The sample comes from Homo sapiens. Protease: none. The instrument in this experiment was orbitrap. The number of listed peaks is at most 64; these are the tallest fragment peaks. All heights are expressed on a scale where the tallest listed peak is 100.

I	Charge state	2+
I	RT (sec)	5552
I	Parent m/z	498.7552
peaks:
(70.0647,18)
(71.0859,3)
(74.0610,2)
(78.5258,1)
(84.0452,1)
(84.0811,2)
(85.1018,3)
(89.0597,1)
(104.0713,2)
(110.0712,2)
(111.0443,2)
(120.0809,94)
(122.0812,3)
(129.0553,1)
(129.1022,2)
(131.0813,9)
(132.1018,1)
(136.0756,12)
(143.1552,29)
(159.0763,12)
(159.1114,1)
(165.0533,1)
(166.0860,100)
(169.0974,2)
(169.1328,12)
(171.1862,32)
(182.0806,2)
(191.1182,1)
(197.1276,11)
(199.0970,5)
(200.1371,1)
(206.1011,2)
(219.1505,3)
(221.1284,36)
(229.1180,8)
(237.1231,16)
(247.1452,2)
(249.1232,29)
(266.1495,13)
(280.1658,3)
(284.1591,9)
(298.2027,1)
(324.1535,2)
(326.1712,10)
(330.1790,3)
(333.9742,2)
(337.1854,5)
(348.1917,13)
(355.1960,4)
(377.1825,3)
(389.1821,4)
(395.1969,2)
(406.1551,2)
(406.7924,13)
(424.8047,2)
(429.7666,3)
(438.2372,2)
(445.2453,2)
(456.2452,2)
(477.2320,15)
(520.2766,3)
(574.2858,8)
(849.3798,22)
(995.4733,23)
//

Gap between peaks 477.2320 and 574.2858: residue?
It works out to 97.0538, which fits proline (P) (residue mass 97.0528).

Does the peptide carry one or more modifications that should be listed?
No modifications to list.

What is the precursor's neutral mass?
995.496 Da; that is (m/z − 1.00728) times 2.

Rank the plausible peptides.
TFVEPVSAF 99%

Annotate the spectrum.
- 166.0860: y(1)
- 120.0809: immonium F
- 221.1284: a(2)
- 249.1232: b(2)
- 70.0647: immonium P
- 237.1231: y(2)
- 477.2320: b(4)
- 348.1917: b(3)
- 266.1495: internal PVS-H2O
- 159.0763: internal SA
- 169.1328: internal PV-CO
- 197.1276: internal PV
- 326.1712: internal VEP
- 284.1591: internal PVS
- 131.0813: internal SA-CO
- 574.2858: b(5)
- 229.1180: internal VE
- 355.1960: internal PVSA
- 330.1790: b(3)-H2O
- 520.2766: y(5)
- 219.1505: internal FV-CO
- 324.1535: y(3)
- 74.0610: a(1)
- 247.1452: internal FV
- 84.0452: immonium E-H2O